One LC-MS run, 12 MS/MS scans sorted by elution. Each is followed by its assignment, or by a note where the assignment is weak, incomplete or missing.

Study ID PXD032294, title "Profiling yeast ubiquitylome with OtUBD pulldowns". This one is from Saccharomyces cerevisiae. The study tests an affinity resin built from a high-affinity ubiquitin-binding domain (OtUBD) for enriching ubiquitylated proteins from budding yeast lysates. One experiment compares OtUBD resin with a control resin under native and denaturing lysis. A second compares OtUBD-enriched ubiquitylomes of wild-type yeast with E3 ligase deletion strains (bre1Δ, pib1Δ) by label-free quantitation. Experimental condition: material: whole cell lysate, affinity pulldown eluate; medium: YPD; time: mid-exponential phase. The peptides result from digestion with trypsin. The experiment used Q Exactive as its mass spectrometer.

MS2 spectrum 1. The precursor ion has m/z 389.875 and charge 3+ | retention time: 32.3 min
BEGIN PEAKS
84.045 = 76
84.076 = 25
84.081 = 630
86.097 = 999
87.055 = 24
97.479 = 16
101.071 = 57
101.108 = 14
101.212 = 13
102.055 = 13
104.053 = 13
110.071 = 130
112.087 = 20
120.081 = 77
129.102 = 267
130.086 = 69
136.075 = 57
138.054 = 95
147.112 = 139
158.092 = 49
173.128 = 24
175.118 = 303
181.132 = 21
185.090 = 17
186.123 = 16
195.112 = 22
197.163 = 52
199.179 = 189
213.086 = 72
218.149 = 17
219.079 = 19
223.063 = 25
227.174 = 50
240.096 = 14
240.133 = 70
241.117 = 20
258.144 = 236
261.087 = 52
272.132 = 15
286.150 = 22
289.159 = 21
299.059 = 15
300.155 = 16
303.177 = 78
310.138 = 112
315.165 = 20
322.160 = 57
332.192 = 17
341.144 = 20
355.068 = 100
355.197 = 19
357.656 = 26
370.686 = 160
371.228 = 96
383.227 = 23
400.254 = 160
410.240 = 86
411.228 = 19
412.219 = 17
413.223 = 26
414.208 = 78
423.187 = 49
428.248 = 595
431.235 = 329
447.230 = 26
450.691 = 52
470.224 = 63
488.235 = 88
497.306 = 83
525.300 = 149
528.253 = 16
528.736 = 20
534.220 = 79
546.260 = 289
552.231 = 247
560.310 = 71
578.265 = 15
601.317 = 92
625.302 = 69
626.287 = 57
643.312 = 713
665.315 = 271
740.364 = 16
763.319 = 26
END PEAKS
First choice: no reliable match

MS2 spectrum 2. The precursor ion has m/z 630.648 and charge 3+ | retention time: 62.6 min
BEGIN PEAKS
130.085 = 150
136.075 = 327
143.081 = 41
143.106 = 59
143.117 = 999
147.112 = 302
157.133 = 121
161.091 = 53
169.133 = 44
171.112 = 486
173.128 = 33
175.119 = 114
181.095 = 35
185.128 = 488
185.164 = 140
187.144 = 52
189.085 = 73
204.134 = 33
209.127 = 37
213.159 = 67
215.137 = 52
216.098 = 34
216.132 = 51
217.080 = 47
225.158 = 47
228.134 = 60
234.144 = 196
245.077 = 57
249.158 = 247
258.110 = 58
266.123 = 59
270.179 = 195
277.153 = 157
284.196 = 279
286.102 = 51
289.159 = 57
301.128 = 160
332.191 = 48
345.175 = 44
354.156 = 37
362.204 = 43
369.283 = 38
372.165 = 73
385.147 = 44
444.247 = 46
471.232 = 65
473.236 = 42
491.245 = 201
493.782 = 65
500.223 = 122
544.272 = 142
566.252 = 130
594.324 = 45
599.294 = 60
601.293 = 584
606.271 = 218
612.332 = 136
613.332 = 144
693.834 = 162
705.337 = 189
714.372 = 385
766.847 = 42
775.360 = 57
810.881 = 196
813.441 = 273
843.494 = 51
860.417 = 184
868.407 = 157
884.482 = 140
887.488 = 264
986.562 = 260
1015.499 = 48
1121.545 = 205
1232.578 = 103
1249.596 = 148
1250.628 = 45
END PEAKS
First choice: no reliable match

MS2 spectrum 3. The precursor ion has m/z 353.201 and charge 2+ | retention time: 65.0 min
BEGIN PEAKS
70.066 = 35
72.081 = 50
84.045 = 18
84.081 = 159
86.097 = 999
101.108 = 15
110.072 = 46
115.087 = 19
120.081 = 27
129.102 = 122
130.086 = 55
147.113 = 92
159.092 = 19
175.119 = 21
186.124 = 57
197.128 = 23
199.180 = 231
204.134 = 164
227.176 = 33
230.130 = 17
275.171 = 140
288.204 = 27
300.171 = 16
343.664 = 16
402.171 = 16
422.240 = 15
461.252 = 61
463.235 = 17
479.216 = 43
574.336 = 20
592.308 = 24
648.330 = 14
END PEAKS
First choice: unknown

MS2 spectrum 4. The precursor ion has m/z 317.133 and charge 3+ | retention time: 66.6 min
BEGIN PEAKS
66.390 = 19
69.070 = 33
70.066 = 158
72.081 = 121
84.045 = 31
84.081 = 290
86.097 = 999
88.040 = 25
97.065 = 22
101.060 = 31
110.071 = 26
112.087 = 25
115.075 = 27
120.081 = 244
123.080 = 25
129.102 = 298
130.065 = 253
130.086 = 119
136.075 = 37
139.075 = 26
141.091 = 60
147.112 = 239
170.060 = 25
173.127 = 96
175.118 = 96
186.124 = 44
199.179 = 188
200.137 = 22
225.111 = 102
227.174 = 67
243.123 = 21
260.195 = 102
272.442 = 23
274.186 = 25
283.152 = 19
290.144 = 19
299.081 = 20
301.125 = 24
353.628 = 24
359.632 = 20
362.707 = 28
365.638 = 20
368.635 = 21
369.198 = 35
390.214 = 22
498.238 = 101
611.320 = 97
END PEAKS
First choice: none found

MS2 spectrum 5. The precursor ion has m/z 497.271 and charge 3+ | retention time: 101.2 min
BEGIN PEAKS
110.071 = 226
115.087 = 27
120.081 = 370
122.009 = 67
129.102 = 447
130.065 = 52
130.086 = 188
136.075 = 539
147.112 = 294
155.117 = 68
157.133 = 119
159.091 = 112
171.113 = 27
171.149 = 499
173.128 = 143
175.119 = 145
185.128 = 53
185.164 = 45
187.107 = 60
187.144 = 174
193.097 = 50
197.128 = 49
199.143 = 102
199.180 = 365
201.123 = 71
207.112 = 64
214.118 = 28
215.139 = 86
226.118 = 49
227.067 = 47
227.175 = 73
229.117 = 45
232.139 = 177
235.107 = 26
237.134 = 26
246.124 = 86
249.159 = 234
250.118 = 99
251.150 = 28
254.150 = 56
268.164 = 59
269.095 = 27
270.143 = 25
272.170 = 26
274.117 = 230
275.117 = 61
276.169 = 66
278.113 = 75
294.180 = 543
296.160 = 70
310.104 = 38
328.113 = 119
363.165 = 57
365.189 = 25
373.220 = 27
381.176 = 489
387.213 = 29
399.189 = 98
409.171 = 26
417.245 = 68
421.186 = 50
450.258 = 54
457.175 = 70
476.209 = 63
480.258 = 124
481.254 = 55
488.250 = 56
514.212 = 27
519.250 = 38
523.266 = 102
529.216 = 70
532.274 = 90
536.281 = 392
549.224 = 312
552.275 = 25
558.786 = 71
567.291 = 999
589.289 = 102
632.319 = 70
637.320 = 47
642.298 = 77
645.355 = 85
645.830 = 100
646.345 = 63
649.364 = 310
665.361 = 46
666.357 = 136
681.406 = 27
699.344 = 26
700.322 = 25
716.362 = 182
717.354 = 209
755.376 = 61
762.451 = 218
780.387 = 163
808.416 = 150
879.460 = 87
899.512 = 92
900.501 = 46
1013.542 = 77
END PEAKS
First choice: no confident match

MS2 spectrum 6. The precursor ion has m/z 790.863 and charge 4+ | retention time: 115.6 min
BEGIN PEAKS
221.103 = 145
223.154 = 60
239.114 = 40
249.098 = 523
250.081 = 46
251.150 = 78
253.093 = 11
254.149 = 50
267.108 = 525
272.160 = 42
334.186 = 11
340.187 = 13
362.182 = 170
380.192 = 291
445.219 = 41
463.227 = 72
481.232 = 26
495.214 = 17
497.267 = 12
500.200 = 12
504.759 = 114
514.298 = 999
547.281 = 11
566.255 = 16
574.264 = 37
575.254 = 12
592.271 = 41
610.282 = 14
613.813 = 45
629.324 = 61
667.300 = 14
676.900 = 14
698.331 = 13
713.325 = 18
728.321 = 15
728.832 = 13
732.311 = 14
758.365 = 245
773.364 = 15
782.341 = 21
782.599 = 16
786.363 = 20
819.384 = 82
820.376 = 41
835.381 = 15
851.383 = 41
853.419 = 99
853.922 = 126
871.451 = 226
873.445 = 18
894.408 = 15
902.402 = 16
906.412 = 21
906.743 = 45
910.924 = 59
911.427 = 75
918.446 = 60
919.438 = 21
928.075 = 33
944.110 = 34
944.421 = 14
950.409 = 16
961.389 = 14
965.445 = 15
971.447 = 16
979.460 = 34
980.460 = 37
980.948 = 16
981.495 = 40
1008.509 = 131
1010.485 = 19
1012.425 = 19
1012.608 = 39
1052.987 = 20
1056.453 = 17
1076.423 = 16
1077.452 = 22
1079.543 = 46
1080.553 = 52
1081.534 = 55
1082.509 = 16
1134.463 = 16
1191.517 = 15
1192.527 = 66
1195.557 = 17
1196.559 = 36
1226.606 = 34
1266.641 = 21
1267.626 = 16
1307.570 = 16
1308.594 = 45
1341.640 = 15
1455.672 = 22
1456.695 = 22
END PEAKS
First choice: unknown

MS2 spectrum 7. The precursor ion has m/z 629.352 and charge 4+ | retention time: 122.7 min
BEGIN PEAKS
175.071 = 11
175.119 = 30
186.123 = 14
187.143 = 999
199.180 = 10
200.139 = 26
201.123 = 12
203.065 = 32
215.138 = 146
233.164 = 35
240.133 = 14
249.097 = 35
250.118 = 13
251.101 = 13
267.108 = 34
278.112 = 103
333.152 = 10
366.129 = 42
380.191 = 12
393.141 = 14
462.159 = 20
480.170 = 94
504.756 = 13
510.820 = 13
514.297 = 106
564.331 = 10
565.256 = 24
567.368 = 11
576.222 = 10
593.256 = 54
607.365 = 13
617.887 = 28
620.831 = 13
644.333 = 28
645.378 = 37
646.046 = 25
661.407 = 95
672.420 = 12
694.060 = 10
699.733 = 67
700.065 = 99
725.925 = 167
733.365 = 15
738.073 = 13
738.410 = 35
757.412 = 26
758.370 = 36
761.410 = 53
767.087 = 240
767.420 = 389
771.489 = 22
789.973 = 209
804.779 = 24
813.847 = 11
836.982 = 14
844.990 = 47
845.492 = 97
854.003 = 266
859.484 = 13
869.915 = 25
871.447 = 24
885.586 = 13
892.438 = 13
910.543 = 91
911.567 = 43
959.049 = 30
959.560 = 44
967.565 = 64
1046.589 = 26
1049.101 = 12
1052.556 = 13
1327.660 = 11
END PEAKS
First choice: no reliable match

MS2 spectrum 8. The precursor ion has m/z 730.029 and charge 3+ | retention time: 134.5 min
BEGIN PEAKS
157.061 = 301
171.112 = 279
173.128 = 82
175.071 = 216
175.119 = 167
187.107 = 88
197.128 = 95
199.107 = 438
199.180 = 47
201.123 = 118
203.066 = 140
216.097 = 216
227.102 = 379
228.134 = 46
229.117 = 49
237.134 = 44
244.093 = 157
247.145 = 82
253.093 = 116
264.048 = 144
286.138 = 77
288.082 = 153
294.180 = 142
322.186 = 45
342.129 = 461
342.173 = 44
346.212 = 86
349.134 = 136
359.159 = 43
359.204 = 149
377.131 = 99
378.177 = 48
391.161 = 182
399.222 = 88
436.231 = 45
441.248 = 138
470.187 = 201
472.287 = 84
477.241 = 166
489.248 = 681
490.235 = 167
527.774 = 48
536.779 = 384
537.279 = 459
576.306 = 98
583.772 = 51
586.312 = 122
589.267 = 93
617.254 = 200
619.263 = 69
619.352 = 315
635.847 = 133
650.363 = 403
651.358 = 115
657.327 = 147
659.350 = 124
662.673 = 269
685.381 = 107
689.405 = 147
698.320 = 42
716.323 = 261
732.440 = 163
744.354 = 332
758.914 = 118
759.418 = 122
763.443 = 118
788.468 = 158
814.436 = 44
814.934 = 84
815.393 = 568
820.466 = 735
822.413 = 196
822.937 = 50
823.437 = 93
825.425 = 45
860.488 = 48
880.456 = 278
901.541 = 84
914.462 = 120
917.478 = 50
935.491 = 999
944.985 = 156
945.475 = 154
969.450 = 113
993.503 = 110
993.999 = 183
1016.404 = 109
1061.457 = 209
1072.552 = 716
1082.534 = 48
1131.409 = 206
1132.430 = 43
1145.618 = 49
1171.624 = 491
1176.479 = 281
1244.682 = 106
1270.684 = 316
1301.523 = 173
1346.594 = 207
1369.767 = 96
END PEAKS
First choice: no reliable match

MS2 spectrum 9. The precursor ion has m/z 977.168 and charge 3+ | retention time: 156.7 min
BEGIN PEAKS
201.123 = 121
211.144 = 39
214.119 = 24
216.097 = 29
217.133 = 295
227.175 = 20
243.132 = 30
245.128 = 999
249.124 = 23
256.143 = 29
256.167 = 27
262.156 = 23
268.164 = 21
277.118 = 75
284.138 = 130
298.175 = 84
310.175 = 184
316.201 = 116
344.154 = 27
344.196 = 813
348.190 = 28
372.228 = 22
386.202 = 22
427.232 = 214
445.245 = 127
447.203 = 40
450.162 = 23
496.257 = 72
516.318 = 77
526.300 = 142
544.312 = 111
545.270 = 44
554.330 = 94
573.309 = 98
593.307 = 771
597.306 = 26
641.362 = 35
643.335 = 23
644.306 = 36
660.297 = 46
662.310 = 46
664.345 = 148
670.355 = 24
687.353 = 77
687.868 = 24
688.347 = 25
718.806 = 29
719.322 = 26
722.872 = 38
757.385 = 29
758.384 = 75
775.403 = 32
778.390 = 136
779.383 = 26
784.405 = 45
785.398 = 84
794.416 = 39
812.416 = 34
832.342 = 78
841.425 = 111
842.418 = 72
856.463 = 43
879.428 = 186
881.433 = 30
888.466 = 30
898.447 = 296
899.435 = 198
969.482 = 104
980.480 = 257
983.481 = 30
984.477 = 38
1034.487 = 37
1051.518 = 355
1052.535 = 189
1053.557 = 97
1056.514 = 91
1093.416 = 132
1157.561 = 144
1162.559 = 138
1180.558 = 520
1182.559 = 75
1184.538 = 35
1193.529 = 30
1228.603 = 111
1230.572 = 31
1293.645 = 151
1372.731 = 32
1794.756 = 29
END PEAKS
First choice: no peptide assigned

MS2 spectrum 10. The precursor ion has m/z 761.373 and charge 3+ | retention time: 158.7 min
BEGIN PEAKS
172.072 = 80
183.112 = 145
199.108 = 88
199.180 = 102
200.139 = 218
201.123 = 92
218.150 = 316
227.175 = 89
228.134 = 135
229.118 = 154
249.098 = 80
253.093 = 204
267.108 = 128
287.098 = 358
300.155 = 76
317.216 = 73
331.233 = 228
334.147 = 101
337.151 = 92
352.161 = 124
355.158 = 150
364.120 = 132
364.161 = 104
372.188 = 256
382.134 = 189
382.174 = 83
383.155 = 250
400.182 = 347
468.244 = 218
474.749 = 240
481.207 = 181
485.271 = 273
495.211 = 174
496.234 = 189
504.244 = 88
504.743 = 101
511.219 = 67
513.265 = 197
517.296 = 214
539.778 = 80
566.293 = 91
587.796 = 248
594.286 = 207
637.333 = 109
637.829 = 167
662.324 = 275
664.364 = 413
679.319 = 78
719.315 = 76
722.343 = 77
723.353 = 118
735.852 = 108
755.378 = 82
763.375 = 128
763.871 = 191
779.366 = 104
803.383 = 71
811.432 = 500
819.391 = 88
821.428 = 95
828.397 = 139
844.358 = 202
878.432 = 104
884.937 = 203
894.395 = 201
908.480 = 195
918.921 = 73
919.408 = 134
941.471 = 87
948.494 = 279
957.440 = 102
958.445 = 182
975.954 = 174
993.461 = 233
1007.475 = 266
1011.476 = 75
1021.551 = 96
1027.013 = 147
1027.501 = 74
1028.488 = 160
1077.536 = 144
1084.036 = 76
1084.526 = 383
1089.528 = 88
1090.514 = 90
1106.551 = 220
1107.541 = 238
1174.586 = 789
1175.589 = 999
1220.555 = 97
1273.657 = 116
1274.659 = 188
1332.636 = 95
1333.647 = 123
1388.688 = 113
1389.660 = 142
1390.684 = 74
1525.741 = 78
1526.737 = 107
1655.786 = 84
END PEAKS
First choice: ILDEESNVETMLSFEEVVAK (prob. 0.55)
Annotation:
m/z 218.150: y_2+
m/z 200.139: y_2-H2O+
m/z 908.480: y_8+
m/z 1028.488: y_18++
m/z 199.180: a_2+
m/z 1021.551: y_9+
m/z 821.428: y_7+
m/z 201.123: y_2-NH3+
m/z 227.175: b_2+
m/z 755.378: prec-H2O+++
m/z 1011.476: b_9-H2O+
m/z 317.216: y_3+

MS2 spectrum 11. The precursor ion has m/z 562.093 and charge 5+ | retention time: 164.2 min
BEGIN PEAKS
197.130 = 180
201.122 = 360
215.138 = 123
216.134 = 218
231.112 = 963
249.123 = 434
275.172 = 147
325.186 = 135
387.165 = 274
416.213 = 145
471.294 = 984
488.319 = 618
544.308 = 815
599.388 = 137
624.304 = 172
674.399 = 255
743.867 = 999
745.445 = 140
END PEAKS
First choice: no confident match

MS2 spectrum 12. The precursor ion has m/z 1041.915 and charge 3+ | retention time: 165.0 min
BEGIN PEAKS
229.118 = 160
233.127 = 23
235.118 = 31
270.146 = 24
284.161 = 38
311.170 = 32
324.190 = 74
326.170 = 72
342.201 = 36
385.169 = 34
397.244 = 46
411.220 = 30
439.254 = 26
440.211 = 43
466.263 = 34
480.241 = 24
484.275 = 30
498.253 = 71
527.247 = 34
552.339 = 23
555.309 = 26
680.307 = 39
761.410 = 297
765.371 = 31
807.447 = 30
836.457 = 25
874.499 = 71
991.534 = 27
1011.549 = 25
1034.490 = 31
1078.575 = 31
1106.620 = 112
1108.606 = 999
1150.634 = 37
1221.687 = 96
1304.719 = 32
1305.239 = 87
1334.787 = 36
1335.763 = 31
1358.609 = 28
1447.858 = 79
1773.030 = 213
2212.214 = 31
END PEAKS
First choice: no peptide assigned